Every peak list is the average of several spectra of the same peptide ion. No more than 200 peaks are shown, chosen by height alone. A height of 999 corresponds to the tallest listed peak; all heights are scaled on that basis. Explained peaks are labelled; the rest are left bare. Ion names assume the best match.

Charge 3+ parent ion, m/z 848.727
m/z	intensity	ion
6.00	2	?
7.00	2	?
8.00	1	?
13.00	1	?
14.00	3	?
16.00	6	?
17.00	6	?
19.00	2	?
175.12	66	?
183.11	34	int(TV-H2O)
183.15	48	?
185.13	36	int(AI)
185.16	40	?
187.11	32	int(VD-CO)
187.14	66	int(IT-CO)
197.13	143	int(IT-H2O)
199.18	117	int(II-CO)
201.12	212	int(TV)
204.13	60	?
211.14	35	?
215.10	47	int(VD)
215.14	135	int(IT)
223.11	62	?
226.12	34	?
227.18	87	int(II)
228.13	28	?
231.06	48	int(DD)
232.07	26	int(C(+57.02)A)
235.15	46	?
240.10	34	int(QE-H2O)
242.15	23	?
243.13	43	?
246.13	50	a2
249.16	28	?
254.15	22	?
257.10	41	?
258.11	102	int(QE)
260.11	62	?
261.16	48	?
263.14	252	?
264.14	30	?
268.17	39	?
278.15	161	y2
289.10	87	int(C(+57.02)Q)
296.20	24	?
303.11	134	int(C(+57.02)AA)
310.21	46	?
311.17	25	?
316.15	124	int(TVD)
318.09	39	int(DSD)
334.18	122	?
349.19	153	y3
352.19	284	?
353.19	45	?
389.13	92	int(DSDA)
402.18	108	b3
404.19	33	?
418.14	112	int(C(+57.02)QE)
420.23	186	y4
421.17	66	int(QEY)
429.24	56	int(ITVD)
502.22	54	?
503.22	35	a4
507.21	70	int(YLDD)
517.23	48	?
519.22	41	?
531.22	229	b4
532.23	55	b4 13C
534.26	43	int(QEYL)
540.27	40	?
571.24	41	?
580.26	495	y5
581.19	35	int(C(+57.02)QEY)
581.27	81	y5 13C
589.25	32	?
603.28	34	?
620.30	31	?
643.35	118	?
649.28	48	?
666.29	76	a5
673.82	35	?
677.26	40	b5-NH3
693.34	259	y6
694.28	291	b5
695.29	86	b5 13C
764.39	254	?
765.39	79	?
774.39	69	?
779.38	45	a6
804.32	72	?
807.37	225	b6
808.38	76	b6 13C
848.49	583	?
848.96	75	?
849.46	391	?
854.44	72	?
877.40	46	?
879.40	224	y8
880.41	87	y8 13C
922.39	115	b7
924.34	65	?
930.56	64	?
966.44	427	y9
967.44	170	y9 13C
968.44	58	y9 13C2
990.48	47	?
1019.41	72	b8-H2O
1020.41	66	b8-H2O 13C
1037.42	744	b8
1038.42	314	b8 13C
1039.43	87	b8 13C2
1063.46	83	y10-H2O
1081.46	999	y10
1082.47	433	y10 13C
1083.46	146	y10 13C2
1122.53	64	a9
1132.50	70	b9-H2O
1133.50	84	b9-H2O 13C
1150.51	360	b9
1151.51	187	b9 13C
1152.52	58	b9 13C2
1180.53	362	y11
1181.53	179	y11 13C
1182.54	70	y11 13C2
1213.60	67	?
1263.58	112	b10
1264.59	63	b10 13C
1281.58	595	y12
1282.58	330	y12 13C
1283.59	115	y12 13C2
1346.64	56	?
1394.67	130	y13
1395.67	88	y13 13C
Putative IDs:
1) LC(+57.02)QEYLDDIITVDSDAIC(+57.02)AAMK (secure, 99%)
Modifications: carbamidomethylation on C2 and carbamidomethylation on C18
Calculated monoisotopic mass: 2543.1594 Da
Protein: L-threonine dehydratase biosynthetic IlvA (ilvA, P04968)
Organism: Escherichia coli
Residues whose order the peaks leave open: L1-Q3, D15-A16, M21-K22

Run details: The sample under study is from Escherichia coli. Which fragmentation method? HCD.